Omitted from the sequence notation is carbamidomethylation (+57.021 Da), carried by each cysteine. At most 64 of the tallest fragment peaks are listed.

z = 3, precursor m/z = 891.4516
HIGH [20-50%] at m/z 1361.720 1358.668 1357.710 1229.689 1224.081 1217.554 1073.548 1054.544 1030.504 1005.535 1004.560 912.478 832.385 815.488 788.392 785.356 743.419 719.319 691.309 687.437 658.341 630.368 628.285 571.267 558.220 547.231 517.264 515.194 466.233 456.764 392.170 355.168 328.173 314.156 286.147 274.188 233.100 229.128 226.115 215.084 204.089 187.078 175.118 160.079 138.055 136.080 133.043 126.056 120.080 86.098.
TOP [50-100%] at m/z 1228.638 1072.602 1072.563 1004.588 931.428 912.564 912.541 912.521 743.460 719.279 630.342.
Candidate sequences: {"ICDGCIIVVDAVEGVCPQTQAVLR": "very likely, 90%"}
Mods: only the fixed ones | Formula: C112H190N32O37S3 | Calculated mass: 2671.3132 Da | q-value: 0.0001 | Protein's organism: Homo sapiens | Neutral mass: 2671.333 Da | Order taken from the database: I1-I6, D10-V12, G14-V15, Q18-L23
Fragment assignments:
y8+: 912.521
y9+: 1072.563
b8+: 931.428
y11+: 1228.638
b6+: 719.279
b7+: 832.385
imm. L/I: 86.098
y7+: 815.488
y8++: 456.764
y17-NH3++: 912.478
y12+: 1357.710
y1+: 175.118
b9+: 1030.504
imm. C(cam): 133.043
y9-H2O+: 1054.544

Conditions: The sample was sourced from Homo sapiens. Enzymatic digestion was performed using trypsin. Instrument: TripleTOF 5600.